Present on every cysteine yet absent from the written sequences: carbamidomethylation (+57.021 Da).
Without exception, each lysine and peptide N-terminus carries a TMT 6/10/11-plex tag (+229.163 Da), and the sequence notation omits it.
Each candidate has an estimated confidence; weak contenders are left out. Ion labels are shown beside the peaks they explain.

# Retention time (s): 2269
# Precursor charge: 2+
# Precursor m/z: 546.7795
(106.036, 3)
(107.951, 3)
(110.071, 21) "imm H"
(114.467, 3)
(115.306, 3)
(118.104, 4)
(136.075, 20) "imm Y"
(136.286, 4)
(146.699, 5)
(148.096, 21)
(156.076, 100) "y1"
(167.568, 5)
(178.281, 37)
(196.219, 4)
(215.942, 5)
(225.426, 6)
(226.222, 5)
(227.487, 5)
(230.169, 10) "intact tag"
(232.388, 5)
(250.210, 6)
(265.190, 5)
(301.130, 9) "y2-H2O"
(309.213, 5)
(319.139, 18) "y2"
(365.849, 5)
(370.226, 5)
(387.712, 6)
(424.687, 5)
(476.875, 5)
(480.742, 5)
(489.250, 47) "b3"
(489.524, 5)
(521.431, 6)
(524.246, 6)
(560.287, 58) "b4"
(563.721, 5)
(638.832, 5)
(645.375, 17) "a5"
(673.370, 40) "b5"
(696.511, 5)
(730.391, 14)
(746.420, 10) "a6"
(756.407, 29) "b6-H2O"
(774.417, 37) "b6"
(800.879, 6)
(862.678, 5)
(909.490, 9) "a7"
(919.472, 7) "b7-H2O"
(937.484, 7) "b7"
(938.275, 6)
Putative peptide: SGDAITYH (confidence 0.98)
PTMs: only the fixed ones; Molecular formula: C45[13C]4H74N11[15N]O16; Calculated monoisotopic mass: 1091.5450 Da; Backbone bonds with an ion: 5 of 7; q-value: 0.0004; Neutral mass: 1091.544 Da; Cleavage: one end was not made by the enzyme

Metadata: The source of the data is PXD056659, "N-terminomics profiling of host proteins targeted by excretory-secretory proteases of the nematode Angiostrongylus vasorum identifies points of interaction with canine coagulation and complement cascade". The study's record names Canis lupus familiaris and Angiostrongylus vasorum. ProteoMiner enrichment, reduction/alkylation, TMT10plex N-terminal labelling, pooling, trypsin digestion, HPG-ALD polymer negative selection (TAILS), C18 cleanup; nanoLC C18 Orbitrap Fusion Lumos DDA, HCD, positive mode. Sample conditions: material: plasma (citrate); health: healthy; tmt channels: Angiostrongylus vasorum ESP-treated and PBS control, 5 dogs each; extract: post-polymer N-terminal peptides (TAILS). Enzyme: trypsin. Spectra were recorded on Orbitrap Fusion Lumos using HCD fragmentation.